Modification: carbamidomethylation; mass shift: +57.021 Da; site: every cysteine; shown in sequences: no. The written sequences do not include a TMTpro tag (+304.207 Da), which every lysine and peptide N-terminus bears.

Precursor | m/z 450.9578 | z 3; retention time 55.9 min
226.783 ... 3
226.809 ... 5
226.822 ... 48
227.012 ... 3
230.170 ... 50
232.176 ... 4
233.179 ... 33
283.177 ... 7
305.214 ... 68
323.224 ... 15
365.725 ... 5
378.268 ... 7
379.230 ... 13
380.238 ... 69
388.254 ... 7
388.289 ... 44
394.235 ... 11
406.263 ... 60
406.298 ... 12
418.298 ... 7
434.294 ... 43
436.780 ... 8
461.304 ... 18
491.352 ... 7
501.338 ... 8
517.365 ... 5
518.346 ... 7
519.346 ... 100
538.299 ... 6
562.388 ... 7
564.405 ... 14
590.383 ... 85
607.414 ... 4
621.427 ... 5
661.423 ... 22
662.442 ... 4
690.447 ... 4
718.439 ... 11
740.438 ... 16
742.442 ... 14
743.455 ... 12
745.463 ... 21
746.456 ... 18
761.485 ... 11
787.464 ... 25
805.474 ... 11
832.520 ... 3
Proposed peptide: TLAAS[Dehydrated]GIK
Est. probability: 0.90
PTMs: dehydration on S5
Molecular formula: C49[13C]14H109N11[15N]4O16
Monoisotopic mass: 1349.8528 Da
Precursor mass error: -0.9 ppm
Share of listed intensity explained: 49%
Neutral mass: 1349.852 Da
What each peak is: 305.214 -> cleaved tag | 378.268 -> a1 | 406.263 -> b1 | 434.294 -> y1-NH3 | 491.352 -> a2 | 501.338 -> b2-H2O | 519.346 -> b2 | 562.388 -> a3 | 564.405 -> y2 | 590.383 -> b3 | 621.427 -> y3 | 661.423 -> b4 | 690.447 -> y4 | 761.485 -> y5 | 787.464 -> b6 | 832.520 -> y6

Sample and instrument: The protease used was trypsin. Spectra were acquired on Orbitrap Fusion Lumos.